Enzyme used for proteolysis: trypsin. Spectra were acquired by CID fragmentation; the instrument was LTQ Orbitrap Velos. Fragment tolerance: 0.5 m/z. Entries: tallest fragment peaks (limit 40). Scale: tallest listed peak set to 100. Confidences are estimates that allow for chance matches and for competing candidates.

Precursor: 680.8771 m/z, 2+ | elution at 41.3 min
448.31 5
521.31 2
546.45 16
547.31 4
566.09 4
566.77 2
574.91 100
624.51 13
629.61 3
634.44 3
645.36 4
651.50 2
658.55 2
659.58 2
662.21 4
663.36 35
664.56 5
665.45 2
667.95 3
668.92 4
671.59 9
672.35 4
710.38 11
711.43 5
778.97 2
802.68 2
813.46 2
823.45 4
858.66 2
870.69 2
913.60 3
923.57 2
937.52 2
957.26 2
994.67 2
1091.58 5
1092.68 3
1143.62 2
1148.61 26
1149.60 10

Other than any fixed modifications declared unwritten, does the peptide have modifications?
Nope.

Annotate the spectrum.
ion	m/z
y4	448.31
y5	547.31
y6	710.38
y7	823.45
y8	937.52
y9	994.67
y10	1091.58
y10^2	546.45
y11	1148.61
y11^2	574.91
y12^2	624.51
b9	913.60
b11	1143.62
b6-NH3	521.31
b7-NH3	634.44
p-H2O^2	671.59
y6 isotope	711.43
y10 isotope	1092.68
y11 isotope	1149.60

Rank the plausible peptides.
IVGPGNLYVTEAK
ID confidence: almost certain, 99%

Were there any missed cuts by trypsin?
There are none.

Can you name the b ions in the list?
b9 and b11.